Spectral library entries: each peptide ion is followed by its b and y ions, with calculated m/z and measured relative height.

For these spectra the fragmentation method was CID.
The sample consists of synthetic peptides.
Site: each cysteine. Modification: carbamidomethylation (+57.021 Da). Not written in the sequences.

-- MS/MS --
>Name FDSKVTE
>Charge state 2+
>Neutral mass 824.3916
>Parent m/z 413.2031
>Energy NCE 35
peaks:
Mz 148.060 Int 14 y1
Mz 249.108 Int 11 y2
Mz 263.103 Int 55 b2
Mz 339.669 Int 5 y6++
Mz 348.177 Int 9 y3
Mz 350.135 Int 2 b3
Mz 476.271 Int 4 y4
Mz 478.230 Int 3 b4
Mz 563.304 Int 100 y5
Mz 577.298 Int 8 b5
Mz 678.330 Int 44 y6

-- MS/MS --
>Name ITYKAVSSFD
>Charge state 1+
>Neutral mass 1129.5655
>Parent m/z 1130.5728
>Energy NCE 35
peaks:
Mz 368.145 Int 1 y3
Mz 455.177 Int 2 y4
Mz 506.297 Int 7 b4
Mz 577.334 Int 21 b5
Mz 625.283 Int 2 y6
Mz 676.403 Int 62 b6
Mz 753.378 Int 12 y7
Mz 763.435 Int 30 b7
Mz 850.467 Int 38 b8
Mz 916.441 Int 14 y8
Mz 997.535 Int 100 b9
Mz 1017.489 Int 4 y9

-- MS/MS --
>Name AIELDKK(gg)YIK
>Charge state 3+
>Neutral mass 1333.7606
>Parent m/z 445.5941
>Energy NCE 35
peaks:
Mz 185.128 Int 5 b2
Mz 454.764 Int 1 y6++
Mz 511.306 Int 5 y7++
Mz 575.827 Int 100 y8++
Mz 632.369 Int 3 y9++

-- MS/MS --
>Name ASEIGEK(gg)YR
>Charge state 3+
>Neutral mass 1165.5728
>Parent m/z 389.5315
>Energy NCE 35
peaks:
Mz 159.076 Int 20 b2
Mz 175.119 Int 7 y1
Mz 288.119 Int 9 b3
Mz 290.664 Int 20 y3++
Mz 338.182 Int 25 y2
Mz 355.185 Int 13 y4++
Mz 401.203 Int 7 b4
Mz 415.206 Int 2 b7++
Mz 440.238 Int 72 y6++
Mz 458.225 Int 2 b5
Mz 504.759 Int 100 y7++
Mz 548.275 Int 95 y8++
Mz 580.320 Int 18 y3
Mz 587.267 Int 3 b6
Mz 709.363 Int 2 y4
Mz 766.384 Int 10 y5
Mz 879.468 Int 1 y6

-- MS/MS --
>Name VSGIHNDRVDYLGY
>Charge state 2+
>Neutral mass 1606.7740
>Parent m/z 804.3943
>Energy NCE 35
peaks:
Mz 352.187 Int 2 y3
Mz 489.759 Int 1 b9++
Mz 494.272 Int 6 b5
Mz 515.250 Int 5 y4
Mz 547.273 Int 28 b10++
Mz 608.315 Int 3 b6
Mz 626.291 Int 15 y10++
Mz 628.805 Int 52 b11++
Mz 682.833 Int 3 y11++
Mz 685.347 Int 100 b12++
Mz 711.344 Int 13 y12++
Mz 713.857 Int 72 b13++
Mz 723.342 Int 9 b7
Mz 754.860 Int 6 y13++
Mz 879.443 Int 5 b8
Mz 885.446 Int 11 y7
Mz 978.512 Int 8 b9
Mz 1000.473 Int 8 y8
Mz 1093.538 Int 25 b10
Mz 1114.516 Int 23 y9
Mz 1251.575 Int 21 y10
Mz 1256.602 Int 13 b11
Mz 1369.686 Int 3 b12
Mz 1421.681 Int 1 y12